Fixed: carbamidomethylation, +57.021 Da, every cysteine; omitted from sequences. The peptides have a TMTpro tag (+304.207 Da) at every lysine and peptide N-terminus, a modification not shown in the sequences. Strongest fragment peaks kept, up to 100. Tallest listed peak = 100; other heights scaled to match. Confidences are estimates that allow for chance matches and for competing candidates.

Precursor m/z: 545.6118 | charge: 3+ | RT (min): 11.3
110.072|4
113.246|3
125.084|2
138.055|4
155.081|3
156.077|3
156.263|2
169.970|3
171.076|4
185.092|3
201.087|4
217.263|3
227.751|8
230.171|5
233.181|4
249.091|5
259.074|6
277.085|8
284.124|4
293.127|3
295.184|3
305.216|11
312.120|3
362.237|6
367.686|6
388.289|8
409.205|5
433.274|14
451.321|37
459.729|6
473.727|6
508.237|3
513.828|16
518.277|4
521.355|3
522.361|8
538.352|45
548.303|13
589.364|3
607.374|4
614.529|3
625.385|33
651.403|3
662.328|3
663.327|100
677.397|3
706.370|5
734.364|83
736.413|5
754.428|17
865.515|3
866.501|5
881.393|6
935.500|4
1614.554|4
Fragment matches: int(M(+15.99)E-28) at 249.091, int(M(+15.99)E-18) at 259.074, int(M(+15.99)E) at 277.085, tag ion at 305.216, b1 at 362.237, b2 at 433.274, y1 at 451.321, y2 at 538.352, b3 at 548.303, y3-18 at 607.374, y3 at 625.385, b4 at 663.327, a5 at 706.370, b5 at 734.364, y4-18 at 736.413, y4 at 754.428, b6 at 881.393
ID: GADDAM(+15.99)ESSK
Reliability: 0.99
Modified residues: oxidation on M6 | Calculated monoisotopic mass: 1633.8114 Da | Mass error: +1.3 ppm | Matched intensity: 71% | Cleavages seen: 9 of 9 | Protein: Atlastin-3 (ATL3, Q6DD88) | Residues: 14-23 | Precursor neutral mass: 1633.814 Da | Order not shown by the fragments: none

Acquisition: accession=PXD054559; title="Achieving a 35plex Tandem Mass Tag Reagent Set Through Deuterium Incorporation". The sample was prepared from Homo sapiens. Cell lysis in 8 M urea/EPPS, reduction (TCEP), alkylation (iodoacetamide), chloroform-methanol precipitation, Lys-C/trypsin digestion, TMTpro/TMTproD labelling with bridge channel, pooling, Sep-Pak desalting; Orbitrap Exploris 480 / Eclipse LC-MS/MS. Sample details: material: cells. Digestion of the proteins employed trypsin. Method used for fragmentation: HCD.